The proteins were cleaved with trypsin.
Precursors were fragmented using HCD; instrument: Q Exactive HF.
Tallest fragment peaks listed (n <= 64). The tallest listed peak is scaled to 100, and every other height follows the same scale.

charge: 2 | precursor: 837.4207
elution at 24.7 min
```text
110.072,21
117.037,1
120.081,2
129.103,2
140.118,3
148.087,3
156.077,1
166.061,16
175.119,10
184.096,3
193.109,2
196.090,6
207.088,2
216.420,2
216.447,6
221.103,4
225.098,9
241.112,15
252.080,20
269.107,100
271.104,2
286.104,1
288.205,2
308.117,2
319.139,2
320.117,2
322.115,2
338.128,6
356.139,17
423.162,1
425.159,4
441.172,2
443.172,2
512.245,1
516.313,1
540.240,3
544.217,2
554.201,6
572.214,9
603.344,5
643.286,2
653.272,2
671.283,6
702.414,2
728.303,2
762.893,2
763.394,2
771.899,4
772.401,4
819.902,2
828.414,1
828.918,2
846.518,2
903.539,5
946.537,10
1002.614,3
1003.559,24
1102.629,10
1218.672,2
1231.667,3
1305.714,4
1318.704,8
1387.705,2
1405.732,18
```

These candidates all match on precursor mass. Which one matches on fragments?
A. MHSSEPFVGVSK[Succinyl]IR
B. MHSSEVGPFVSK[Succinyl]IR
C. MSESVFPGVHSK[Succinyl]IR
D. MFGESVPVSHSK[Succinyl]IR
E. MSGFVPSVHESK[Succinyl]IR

B, sequence MHSSEVGPFVSK[Succinyl]IR.

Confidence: very high, 99%
Fragment matches:
269.107: b2+
1003.559: y8+
110.072: imm H
1405.732: y12+
356.139: b3+
241.112: a2+
1102.629: y9+
946.537: y7+
175.119: y1+
225.098: int(HS)
572.214: b5+
1318.704: y11+
554.201: b5-H2O+
338.128: b3-H2O+
671.283: b6+
603.344: y4+
772.401: y13++ 13C
771.899: y13++
425.159: b4-H2O+
1231.667: y10+
441.172: int(HSSE)
544.217: a5+
763.394: y13-H2O++ 13C
120.081: imm F
643.286: a6+
702.414: y5+
828.918: precursor-H2O++ 13C
728.303: b7+
288.205: y2+
443.172: b4+
762.893: y13-H2O++
653.272: b6-H2O+
207.088: int(HS-H2O)
828.414: precursor-H2O++
516.313: y3+